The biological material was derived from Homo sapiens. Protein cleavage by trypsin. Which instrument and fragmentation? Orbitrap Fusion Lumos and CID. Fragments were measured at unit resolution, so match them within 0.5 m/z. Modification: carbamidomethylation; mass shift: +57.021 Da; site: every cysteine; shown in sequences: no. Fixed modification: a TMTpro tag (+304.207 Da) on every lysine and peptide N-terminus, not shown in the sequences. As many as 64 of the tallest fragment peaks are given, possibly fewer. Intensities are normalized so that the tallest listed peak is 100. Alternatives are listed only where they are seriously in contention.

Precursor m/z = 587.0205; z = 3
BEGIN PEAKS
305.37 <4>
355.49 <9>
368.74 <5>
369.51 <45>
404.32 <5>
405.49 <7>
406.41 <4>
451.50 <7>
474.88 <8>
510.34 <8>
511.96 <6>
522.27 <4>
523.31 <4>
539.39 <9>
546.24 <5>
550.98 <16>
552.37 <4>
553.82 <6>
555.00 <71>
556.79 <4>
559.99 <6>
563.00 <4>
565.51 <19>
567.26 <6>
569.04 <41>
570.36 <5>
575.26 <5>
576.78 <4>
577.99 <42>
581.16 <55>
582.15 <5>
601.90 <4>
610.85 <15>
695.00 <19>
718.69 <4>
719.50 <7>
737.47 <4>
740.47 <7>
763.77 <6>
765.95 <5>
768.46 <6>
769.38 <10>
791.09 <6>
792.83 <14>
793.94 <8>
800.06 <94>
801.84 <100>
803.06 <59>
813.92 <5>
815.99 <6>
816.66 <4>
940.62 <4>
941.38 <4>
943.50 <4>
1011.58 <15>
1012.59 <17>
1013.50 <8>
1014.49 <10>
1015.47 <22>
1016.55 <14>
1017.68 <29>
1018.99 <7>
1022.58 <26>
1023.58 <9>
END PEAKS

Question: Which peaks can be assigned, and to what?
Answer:
369.51: b1^2+
511.96: y11^2+
539.39: y5
581.16: parent-H2O^3+
610.85: b7^2+
695.00: b9^2+
737.47: b1
740.47: y8
792.83: b11^2+
1022.58: y11
1023.58: y11 iso1

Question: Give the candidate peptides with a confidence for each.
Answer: KPNAGGSPAPVR (confidence 0.98)

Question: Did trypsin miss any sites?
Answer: Zero.

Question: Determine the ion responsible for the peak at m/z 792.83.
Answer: The signal at m/z 792.83 is annotated b11^2+: the first 11 residues (KPNAGGSPAPV), charge 2+.

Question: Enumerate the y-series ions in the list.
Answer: y5, y8 and y11.